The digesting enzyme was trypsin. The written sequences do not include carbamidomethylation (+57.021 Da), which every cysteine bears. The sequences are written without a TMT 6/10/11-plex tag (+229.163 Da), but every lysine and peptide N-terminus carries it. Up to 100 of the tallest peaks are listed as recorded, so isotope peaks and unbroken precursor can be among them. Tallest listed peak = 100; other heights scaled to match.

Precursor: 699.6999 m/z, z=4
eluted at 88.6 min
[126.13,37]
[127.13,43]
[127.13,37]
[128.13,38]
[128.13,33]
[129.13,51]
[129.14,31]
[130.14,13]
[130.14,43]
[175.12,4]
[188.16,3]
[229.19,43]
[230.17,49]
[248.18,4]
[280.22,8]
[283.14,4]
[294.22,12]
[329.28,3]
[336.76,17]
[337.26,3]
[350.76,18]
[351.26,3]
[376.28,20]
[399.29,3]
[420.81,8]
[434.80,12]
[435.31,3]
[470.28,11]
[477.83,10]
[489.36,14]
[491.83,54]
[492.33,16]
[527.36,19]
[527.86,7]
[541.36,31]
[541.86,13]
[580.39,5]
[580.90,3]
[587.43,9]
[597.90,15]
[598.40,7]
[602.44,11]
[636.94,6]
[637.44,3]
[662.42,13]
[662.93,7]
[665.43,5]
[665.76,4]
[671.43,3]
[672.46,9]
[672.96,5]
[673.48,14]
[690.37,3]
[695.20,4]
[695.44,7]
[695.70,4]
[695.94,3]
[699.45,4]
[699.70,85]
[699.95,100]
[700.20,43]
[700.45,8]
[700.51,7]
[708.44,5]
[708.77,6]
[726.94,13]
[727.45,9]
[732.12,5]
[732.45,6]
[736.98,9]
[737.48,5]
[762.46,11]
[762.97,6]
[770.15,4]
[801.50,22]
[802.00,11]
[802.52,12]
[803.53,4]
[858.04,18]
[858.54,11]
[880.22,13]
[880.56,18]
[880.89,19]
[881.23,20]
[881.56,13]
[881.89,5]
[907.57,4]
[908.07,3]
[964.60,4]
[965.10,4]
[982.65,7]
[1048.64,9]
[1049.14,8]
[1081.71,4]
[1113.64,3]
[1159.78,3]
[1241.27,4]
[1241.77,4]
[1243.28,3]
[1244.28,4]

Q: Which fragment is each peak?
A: y(1) 376.28; y(2) 489.36; y(3) 602.44; y(4) 673.48; y(5) 802.52; y(6) 1159.78; y(6)²⁺ 580.39; y(7)²⁺ 636.94; y(8)²⁺ 672.46; y(9)²⁺ 736.98; y(10)²⁺ 801.50; y(11)²⁺ 858.04; y(12)²⁺ 907.57; y(13)²⁺ 964.60; y(15)²⁺ 1048.64; b(1) 587.43; b(1)²⁺ 294.22; b(2)²⁺ 350.76; b(3)²⁺ 399.29; b(4)²⁺ 434.80; b(5) 982.65; b(5)²⁺ 491.83; b(6) 1081.71; b(6)²⁺ 541.36; b(7)²⁺ 597.90; b(8)²⁺ 662.42; b(9)²⁺ 726.94; b(10)²⁺ 762.46; b(12)³⁺ 665.43; b(13)³⁺ 708.44; b(14)³⁺ 732.12; p-H2O⁴⁺ 695.20; p-NH3⁴⁺ 695.44; p⁴⁺ 699.70; internal PAN 283.14; internal EALK 671.43; tag ion 230.17; reporter ion 126.13; reporter ion 127.13; reporter ion 127.13; reporter ion 128.13; reporter ion 128.13; reporter ion 129.13; reporter ion 129.14; reporter ion 130.14; reporter ion 130.14; b(2)²⁺+i 351.26; b(4)²⁺+i 435.31; b(5)²⁺+i 492.33; b(6)²⁺+i 541.86; y(6)²⁺+i 580.90; b(7)²⁺+i 598.40; y(7)²⁺+i 637.44; b(8)²⁺+i 662.93; b(12)³⁺+i 665.76; y(8)²⁺+i 672.96; p-NH3⁴⁺+i 695.70; p-NH3⁴⁺+2i 695.94; p⁴⁺+i 699.95; p⁴⁺+2i 700.20; p⁴⁺+3i 700.45; b(13)³⁺+i 708.77; b(9)²⁺+i 727.45; b(14)³⁺+i 732.45; y(9)²⁺+i 737.48; b(10)²⁺+i 762.97; y(10)²⁺+i 802.00; y(5)+i 803.53; y(11)²⁺+i 858.54; y(12)²⁺+i 908.07; y(13)²⁺+i 965.10; y(15)²⁺+i 1049.14

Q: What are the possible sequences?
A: KLPANVIEEALKEALLK
P(correct): 99%